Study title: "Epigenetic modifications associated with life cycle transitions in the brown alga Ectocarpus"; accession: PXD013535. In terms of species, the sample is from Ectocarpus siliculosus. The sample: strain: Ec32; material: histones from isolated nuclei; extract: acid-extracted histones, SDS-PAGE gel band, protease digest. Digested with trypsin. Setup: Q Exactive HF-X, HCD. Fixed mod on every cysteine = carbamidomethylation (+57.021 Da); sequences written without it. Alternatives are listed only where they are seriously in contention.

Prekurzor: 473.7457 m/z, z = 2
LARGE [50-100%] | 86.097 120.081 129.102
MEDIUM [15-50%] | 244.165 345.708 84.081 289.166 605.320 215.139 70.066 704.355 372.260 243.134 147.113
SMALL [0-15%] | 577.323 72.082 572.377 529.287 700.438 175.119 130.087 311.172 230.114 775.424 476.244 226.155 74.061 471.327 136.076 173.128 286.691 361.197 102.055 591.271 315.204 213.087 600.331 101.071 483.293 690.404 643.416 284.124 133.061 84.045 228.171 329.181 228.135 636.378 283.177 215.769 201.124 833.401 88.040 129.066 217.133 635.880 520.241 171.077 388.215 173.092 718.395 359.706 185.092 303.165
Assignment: IELDEATR
Reliability: 0.85
Next best: none in contention
Modifications: none
Monoisotopic mass: 945.4767 Da
Precursor mass error: +0.1 ppm
Share of listed intensity explained: 26%
Backbone bonds with an ion: 5 of 7
Source protein: Photosystem II extrinsic protein V (psbV, D1J771)
Residues: 25-32
Protein's organism: Ectocarpus siliculosus
Cleavage: one end was not made by the enzyme
Fragment ions: immonium T = 74.061 | immonium E-H2O = 84.045 | immonium L/I = 86.097 | immonium D = 88.040 | immonium E = 102.055 | y1 = 175.119 | a2 = 215.139 | y4-NH3 2+ = 230.114 | b2 = 243.134 | y4 = 476.244 | y5 = 591.271 | y6 = 704.355 | y7 = 833.401